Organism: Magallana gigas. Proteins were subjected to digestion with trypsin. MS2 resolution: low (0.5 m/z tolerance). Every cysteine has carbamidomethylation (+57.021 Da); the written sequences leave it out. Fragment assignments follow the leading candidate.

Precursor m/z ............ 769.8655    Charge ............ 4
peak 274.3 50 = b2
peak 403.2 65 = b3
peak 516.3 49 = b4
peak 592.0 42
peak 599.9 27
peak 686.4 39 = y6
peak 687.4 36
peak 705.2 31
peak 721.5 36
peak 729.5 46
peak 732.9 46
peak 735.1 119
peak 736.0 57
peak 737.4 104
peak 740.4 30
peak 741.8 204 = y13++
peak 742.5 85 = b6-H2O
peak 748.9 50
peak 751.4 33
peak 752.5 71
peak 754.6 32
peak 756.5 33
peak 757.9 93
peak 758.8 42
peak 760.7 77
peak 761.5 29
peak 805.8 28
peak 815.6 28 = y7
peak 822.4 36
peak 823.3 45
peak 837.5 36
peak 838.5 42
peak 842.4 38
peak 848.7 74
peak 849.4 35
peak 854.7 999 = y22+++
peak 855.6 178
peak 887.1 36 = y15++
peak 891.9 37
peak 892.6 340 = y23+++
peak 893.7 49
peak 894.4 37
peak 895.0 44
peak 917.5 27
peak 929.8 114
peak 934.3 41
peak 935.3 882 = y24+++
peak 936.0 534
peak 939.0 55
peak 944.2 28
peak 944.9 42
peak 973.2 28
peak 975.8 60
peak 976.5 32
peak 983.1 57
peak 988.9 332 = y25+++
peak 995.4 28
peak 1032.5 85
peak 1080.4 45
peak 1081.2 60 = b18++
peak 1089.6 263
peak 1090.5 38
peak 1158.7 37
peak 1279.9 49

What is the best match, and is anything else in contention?
ICEIPFNSTNKYQVSIHETENPNDAR (confidence 99%)

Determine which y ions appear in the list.
y6, y7, y13, y15, y22, y23, y24 and y25.

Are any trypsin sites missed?
Yes, 1; the enzyme did not cut after K11.

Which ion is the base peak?
m/z 854.7 is y22+++: the last 22 residues (PFNSTNKYQVSIHETENPNDAR), charge 3+.